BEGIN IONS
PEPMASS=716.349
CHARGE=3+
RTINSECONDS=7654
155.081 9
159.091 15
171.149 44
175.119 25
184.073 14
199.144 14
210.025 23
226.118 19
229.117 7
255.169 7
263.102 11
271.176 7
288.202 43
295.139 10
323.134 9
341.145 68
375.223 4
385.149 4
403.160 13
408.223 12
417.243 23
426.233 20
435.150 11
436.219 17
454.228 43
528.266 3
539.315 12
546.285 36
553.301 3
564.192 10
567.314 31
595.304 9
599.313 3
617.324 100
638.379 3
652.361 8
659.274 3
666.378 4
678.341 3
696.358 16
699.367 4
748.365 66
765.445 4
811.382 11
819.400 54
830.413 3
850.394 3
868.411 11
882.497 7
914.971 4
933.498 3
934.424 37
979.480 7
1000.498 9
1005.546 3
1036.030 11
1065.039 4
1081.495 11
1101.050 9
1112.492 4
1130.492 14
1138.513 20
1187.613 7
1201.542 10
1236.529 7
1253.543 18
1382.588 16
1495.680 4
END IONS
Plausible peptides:
1. VVPGADLIEN(deam)GFDAMAEELR	almost certain, 99%
Monoisotopic mass: 2146.0252 Da; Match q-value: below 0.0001; Protein: Complement component C6 (CO6, C0H9G0); Protein's organism: Salmo salar; Neutral mass: 2146.025 Da; Residues whose order the peaks leave open: P3-L7
Peak identities: 155.081 = PG internal, 171.149 = a2, 175.119 = y1, 199.144 = b2, 226.118 = PGA internal, 229.117 = DL internal, 263.102 = FD internal, 271.176 = y2-NH3, 288.202 = y2, 341.145 = PGAD internal, 417.243 = y3, 435.150 = N(deam)GFD internal, 454.228 = PGADL internal, 546.285 = y4, 567.314 = PGADLI internal, 599.313 = y5-H2O, 617.324 = y5, 652.361 = b7, 748.365 = y6, 765.445 = b8, 819.400 = y7, 934.424 = y8, 1081.495 = y9, 1138.513 = y10, 1236.529 = y11-NH3, 1253.543 = y11, 1382.588 = y12, 1495.680 = y13

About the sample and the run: Sample origin: Salmo salar. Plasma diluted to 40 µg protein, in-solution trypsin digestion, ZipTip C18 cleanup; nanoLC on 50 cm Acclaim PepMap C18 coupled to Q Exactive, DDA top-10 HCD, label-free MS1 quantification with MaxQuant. Sample conditions: material: blood plasma. Cleaved with trypsin. The mass spectrometer was Q Exactive.